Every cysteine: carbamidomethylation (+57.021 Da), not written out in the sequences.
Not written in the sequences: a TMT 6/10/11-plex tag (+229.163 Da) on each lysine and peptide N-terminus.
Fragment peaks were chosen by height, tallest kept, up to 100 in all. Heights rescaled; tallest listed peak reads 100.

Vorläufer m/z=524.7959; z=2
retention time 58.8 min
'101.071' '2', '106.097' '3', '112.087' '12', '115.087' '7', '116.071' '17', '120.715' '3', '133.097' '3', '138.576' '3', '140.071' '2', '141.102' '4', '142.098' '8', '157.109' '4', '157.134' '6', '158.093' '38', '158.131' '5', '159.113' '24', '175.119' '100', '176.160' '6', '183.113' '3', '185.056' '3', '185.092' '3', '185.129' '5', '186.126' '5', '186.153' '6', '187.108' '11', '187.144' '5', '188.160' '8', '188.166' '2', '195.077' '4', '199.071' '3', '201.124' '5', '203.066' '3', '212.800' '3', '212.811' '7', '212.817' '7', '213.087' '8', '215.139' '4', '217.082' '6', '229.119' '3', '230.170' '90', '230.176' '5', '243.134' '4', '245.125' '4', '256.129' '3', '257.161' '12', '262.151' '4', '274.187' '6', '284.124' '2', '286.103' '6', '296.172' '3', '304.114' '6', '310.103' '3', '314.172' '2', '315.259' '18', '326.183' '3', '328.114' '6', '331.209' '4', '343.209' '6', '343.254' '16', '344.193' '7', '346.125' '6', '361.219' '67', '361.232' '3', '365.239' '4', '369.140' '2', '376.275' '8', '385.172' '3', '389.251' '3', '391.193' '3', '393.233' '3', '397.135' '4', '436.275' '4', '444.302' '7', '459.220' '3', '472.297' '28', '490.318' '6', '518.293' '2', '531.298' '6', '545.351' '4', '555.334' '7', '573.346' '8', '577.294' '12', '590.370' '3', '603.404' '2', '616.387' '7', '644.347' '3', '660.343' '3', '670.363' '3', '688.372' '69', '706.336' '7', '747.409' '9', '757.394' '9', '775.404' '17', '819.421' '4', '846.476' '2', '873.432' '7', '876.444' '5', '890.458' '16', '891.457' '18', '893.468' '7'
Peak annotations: {"175.12": "y1", "274.19": "y2", "361.22": "y3", "577.29": "y5", "706.34": "y6", "343.25": "b1", "472.30": "b2", "573.35": "b3", "688.37": "b4", "775.40": "b5", "157.11": "y1-H2O", "158.09": "y1-NH3", "257.16": "y2-NH3", "343.21": "y3-H2O", "344.19": "y3-NH3", "459.22": "y4-NH3", "555.33": "b3-H2O", "670.36": "b4-H2O", "757.39": "b5-H2O", "315.26": "a1", "444.30": "a2", "545.35": "a3", "747.41": "a5", "159.11": "int SV-CO", "185.06": "int DS-H2O", "187.11": "int SV", "199.07": "int TD-H2O", "203.07": "int DS", "217.08": "int TD", "286.10": "int TDS-H2O", "304.11": "int TDS", "328.11": "int ETD-H2O", "346.13": "int ETD", "112.09": "imm. R-NH3", "230.17": "intact tag"}
Assignment: LETDSVR - 99%
Mods: only the fixed ones; Mass error: +0.9 ppm; Share of listed intensity explained: 67%; Cleavages seen: 6 of 6; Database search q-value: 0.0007; Observed mass: 1047.577 Da; Order not shown by the fragments: none

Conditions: Sample origin: Drosophila melanogaster. Recorded for this sample: material: whole embryos; time: 3-5 h after egg laying (post-MZT); extract: iPOND streptavidin pull-down of EdU-labelled nascent chromatin; multiplexed conditions: EdU pulse and thymidine chase replicates. Protease used: trypsin. For these spectra the fragmentation method was HCD.